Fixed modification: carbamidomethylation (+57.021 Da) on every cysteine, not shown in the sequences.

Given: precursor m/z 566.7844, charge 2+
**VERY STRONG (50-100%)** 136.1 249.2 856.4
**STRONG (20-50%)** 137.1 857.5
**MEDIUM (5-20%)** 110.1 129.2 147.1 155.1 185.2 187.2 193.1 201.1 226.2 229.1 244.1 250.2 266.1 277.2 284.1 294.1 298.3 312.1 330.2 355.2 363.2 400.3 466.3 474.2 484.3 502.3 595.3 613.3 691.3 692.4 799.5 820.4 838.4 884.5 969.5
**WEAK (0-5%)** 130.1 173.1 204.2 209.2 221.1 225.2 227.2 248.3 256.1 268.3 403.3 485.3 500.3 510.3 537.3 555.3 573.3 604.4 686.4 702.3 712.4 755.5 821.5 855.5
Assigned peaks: 249.2 a2 | 856.4 y8 | 857.5 y8 M+1 | 355.2 y3 | 155.1 y1 | 799.5 y7 | 484.3 y4 | 266.1 y2-18 | 613.3 y5 | 284.1 y2 | 277.2 b2 | 502.3 b5-18 | 400.3 y7^2 | 466.3 y4-18 | 838.4 y8-18 | 595.3 y5-18 | 969.5 y9 | 712.4 y6 | 403.3 b4-18
Rank 1: YIGSVEEAEK[+8.0142]
Reliability: high
PTMs: a heavy SILAC label on K10
Chemical formula: C43[13C]6H77N9[15N]2O19
Calculated mass: 1131.5539 Da
Intensity explained: 43%
Bond coverage: 9 of 9
Species: Homo sapiens
Measured neutral mass: 1131.554 Da
Residues whose order the peaks leave open: none

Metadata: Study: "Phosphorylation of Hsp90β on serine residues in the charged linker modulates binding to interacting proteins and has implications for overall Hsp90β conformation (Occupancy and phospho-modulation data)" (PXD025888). The specimen is from Homo sapiens. The spectra were recorded on Orbitrap Fusion. MS2 resolution: low (0.5 m/z tolerance).